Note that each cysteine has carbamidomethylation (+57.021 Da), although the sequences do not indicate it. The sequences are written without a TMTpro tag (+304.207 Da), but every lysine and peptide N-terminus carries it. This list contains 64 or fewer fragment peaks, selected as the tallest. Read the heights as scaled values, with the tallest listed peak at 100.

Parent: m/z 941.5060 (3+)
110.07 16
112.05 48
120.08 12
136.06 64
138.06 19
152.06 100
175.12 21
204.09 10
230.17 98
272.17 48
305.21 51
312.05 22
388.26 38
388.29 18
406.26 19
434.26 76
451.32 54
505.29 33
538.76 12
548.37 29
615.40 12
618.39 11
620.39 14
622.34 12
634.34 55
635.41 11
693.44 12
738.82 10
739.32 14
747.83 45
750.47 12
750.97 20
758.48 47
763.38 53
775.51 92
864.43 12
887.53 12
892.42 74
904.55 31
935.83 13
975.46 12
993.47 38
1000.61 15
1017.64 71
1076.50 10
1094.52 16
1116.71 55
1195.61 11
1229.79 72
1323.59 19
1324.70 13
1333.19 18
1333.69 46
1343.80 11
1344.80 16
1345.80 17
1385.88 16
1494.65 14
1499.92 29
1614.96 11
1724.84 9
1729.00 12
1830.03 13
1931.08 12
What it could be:
1) EAEEETTNDNGVLVLEPARK	0.99
PTMs: only the fixed ones
Theoretical neutral mass: 2821.4955 Da
Mass error: +0.3 ppm
Matched intensity: 59%
Backbone bonds with an ion: 17 of 19
Taxon: Homo sapiens
Fragment annotation:
305.21,whole tag
388.26,y4²⁺
406.26,a1
434.26,b1
451.32,y1
505.29,b2
615.40,y8²⁺
634.34,b3
693.44,y10²⁺
750.47,y11²⁺
750.97,y11²⁺+i
758.48,y4-NH3
763.38,b4
775.51,y4
864.43,a5
887.53,y5-NH3
892.42,b5
904.55,y5
935.83,prec-NH3³⁺
975.46,b6-H2O
993.47,b6
1000.61,y6-NH3
1017.64,y6
1076.50,b7-H2O
1094.52,b7
1116.71,y7
1229.79,y8
1323.59,b9
1385.88,y10
1494.65,b11
1499.92,y11
1614.96,y12
1729.00,y13
1830.03,y14
1931.08,y15

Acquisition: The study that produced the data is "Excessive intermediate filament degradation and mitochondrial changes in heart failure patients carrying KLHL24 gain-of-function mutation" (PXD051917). Sample organism: Homo sapiens. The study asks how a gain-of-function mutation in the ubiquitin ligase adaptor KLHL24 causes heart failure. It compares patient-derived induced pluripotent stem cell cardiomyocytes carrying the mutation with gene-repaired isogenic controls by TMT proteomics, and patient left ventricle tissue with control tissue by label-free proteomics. The protein sample was treated with trypsin for digestion. The instrument was Orbitrap Exploris 480, and the fragmentation method was HCD.